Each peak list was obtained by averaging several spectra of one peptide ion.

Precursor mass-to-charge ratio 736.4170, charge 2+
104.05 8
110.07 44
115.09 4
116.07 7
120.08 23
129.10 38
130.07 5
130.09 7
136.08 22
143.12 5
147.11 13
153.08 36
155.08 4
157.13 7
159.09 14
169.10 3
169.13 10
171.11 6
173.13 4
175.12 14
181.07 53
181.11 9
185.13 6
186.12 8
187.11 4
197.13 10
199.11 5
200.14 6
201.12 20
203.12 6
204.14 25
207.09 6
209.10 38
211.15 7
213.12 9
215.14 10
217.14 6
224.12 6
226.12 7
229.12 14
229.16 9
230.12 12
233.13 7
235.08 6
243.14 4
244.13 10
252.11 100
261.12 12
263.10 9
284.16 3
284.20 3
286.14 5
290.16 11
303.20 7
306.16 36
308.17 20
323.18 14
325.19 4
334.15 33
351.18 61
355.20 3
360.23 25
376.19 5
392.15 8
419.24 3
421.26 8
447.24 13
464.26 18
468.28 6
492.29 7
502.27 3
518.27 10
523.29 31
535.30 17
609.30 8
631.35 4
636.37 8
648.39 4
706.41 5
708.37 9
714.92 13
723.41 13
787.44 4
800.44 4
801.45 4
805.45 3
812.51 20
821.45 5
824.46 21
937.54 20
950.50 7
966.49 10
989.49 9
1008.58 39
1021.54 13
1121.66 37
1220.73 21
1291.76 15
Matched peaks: y1 +K at 147.11, y2 +G at 204.14, y3 +V at 303.20, y4 +G at 360.23, y5 +Y at 523.29, y6 +I at 636.37, y7 +S at 723.41, y8 +T at 824.46, y9 +L at 937.54, y10 +A at 1008.58, y11 +I at 1121.66, y12 +V at 1220.73, y13 +A at 1291.76, b1 +[Carbamyl]-H at 181.07, b2 +A at 252.11, b3 +V at 351.18, b4 +I at 464.26, b5 +A at 535.30, b6 +L at 648.39, y1-H2O at 129.10, y1-NH3 at 130.09, y2-H2O at 186.12, y2-NH3 at 187.11, a1 at 153.08, a2 at 224.12, a3 at 323.18, internal AV-CO at 143.12, internal IA-CO at 157.13, internal AV at 171.11, internal SI-CO at 173.13, internal IA at 185.13, internal LT-H2O at 197.13, internal SI at 201.12, internal LT at 215.14, internal AVI at 284.20, H immonium at 110.07, Y immonium at 136.08
Best candidate: [Carbamyl]-HAVIALTSIYGVGK
Conf.: almost certain, 99%
Alternatives: nothing close
Mods: carbamylation on the N-terminus
Elemental formula: C67H110N18O19
Calculated mass: 1470.8195 Da
Backbone bonds with an ion: 13 of 13
Order taken from the database: none

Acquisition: Sample from Escherichia coli. Fragmentation technique: HCD.